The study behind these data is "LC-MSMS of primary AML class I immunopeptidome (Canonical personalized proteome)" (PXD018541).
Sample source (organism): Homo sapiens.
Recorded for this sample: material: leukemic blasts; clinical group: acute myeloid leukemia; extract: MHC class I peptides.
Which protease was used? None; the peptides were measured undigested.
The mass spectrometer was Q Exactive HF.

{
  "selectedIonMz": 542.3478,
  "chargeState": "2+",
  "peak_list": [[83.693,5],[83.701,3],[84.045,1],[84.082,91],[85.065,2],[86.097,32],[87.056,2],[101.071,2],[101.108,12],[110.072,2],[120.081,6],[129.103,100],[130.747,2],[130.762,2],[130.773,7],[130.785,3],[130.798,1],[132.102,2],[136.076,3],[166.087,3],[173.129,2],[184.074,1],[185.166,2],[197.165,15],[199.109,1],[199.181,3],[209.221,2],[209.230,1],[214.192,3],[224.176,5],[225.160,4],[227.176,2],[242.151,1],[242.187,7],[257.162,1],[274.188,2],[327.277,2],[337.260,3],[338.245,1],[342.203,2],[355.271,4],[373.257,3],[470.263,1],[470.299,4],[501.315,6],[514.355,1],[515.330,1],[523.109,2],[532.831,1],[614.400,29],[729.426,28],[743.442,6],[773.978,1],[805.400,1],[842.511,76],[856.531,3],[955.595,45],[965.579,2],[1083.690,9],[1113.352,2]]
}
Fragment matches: immonium K-NH3 = 84.082, y7 = 842.511, y8 = 955.595, immonium L/I = 86.097, y5 = 614.400, y6 = 729.426, a1 = 101.108, precursor = 1083.690, b2 = 242.187, y4 = 501.315, b2-H2O = 224.176, b2-NH3 = 225.160, b4 = 470.299, b3 = 355.271, b3-H2O = 337.260, internal LL-CO = 199.181, y3 = 373.257, a2 = 214.192, y2 = 274.188, internal LL = 227.176, immonium Q = 101.071, a3 = 327.277, internal LLD = 342.203, b3-NH3 = 338.245, immonium Q-NH3 = 84.045, y2-NH3 = 257.162, internal LQ = 242.151, internal LDLQ = 470.263
Sequence: KLLDLQVRV - almost certain, 99%
PTMs: none
Elemental formula: C49H90N14O13
Precursor error: -0.1 ppm
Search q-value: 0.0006
Measured neutral mass: 1082.681 Da